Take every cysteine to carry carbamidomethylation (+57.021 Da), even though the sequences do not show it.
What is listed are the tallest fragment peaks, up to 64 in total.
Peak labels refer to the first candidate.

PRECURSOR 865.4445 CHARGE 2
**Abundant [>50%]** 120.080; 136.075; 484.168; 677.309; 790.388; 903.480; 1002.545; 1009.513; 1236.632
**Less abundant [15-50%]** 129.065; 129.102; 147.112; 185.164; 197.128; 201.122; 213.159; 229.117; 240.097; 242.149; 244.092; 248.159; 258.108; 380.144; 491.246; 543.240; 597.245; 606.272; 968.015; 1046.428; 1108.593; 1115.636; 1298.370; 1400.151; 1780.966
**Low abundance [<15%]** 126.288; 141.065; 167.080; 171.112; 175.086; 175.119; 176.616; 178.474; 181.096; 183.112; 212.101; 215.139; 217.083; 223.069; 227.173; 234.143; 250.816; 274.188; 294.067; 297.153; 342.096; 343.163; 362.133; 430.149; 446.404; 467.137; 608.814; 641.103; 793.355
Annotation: y1 +K = 147.112 | y2 +T = 248.159 | y4 +QD = 491.246 | y5 +D = 606.272 | y6 +A = 677.309 | y7 +L = 790.388 | y8 +L = 903.480 | y9 +V = 1002.545 | y10 +L = 1115.636 | b2 +EQ = 258.108 | y1-H2O = 129.102 | b2-H2O = 240.097 | b4-H2O = 484.168 | b5-H2O = 597.245
Possible identities:
#1 EQEDLLVLLADQDTK (99%)
Chemical formula: C74H124N18O29
Theoretical neutral mass: 1728.8782 Da
Precursor error: -2.1 ppm
Matched intensity: 37%
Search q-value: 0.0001

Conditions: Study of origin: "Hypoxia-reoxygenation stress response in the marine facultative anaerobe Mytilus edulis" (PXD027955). In terms of species, the sample is from Mytilus edulis. Sample conditions: material: digestive gland mitochondria; extract: phosphoprotein enrichment; treatment: hypoxia-reoxygenation (10 min anoxia, 15 min reoxygenation). The proteins had been digested by trypsin. The instrument in this experiment was Q Exactive.